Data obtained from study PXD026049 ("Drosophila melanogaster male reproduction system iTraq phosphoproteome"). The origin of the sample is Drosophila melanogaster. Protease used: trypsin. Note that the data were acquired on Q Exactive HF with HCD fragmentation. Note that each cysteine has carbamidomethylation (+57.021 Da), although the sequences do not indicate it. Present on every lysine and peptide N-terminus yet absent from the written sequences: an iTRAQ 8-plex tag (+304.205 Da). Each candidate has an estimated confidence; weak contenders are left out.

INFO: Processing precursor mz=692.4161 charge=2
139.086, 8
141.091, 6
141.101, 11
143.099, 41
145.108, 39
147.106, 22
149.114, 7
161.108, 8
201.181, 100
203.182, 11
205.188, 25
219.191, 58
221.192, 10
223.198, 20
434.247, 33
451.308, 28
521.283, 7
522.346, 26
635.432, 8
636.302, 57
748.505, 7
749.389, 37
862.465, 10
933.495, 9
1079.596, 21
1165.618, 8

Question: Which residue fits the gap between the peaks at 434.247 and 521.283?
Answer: The distance between the peaks is 87.036, which fits the residue mass of serine (S), 87.032.

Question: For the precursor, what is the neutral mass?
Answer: Neutral mass: 1382.818 Da; formula: (m/z − 1.00728) × 2.

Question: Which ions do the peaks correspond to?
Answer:
ion	m/z
y1	451.308
y2	522.346
y3	635.432
y4	748.505
b1	434.247
b2	521.283
b3	636.302
b4	749.389
b5	862.465
b6	933.495

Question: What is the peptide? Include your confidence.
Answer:
* ESDILAK: almost certain

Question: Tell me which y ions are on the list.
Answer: y1, y2, y3 and y4.